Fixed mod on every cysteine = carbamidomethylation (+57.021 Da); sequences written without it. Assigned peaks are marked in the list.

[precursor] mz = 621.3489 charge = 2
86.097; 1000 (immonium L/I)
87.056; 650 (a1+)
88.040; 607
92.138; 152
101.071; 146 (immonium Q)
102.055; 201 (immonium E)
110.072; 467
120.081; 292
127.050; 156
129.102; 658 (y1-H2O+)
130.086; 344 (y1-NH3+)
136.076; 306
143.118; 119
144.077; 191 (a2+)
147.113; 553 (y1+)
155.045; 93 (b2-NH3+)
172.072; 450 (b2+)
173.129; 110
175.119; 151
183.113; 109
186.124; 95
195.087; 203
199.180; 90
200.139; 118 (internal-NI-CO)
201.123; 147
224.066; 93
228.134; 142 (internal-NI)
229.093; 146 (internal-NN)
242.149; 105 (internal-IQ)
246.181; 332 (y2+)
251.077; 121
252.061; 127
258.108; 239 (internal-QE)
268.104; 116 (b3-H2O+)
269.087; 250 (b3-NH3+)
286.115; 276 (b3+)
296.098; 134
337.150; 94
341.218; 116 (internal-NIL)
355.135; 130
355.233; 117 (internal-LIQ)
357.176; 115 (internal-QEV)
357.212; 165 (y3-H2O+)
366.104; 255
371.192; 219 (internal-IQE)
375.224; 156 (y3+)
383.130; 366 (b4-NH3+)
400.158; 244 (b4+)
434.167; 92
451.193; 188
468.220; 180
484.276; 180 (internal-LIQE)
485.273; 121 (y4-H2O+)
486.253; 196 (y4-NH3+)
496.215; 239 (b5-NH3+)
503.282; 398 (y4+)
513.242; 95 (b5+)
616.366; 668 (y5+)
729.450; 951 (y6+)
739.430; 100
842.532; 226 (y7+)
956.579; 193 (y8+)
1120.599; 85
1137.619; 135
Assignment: NGNNILIQEVK
Confidence in the match: 99%
Mods: none; Formula: C53H92N16O18; Theoretical neutral mass: 1240.6776 Da; Precursor mass error: +4.6 ppm; Bond coverage: 9 of 10; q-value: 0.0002; Observed mass: 1240.683 Da; Residues the ladder does not order: N1-G2

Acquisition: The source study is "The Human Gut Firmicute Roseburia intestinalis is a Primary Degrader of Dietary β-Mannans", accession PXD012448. The sample analysed here came from Roseburia intestinalis L1-82. The sample: strain: L1-82; genome: PRJNA30005; medium: YCFA with 0.5% acetylated galactoglucomannan; time: mid-exponential phase. Digestion enzyme: trypsin. The spectra come from Q Exactive, and fragmentation was by HCD.